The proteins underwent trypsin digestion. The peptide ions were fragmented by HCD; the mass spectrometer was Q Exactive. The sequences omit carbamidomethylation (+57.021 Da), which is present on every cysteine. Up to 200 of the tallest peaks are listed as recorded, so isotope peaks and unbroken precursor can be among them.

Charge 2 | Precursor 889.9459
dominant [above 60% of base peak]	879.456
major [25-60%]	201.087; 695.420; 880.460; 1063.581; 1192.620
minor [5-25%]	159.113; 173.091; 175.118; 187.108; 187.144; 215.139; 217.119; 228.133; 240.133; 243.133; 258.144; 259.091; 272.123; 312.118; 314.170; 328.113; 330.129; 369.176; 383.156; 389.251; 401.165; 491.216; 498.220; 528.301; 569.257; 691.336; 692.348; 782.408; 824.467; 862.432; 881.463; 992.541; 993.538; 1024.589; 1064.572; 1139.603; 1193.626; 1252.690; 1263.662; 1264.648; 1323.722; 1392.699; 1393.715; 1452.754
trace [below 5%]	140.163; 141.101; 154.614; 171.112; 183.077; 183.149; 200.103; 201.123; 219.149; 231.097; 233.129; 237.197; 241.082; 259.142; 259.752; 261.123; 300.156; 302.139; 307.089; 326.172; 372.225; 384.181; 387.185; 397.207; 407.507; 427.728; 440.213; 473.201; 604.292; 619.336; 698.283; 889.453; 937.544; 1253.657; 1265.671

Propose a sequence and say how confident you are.
SVAEEAEAIPYTELTR
Confidence: very high, 99%

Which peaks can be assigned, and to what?
159.11: a2 | 171.11: VA internal | 173.09: AE-CO internal | 175.12: y1 | 183.08: AE-H2O internal | 187.11: b2 | 187.14: LT-CO internal | 201.09: AE internal | 215.14: LT internal | 231.10: TE internal | 233.13: PY-CO internal | 240.13: b3-H2O | 241.08: EE-H2O internal | 243.13: EL internal | 258.14: b3 | 259.09: EE internal | 259.14: y2-NH3 | 261.12: PY internal | 272.12: AEA internal | 300.16: VAE internal | 312.12: AEE-H2O internal | 314.17: EAI internal | 330.13: AEE internal | 369.18: b4-H2O | 372.23: y3-NH3 | 387.19: b4 | 389.25: y3 | 401.17: AEEA internal | 491.22: PYTE internal | 498.22: b5-H2O | 569.26: b6-H2O | 619.34: y5 | 782.41: y6 | 862.43: y7-NH3 | 879.46: y7 | 880.46: y7 isotope | 881.46: y7 2nd isotope | 992.54: y8 | 993.54: y8 isotope | 1063.58: y9 | 1192.62: y10 | 1193.63: y10 isotope | 1263.66: y11 | 1392.70: y12

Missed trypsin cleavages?
There are none.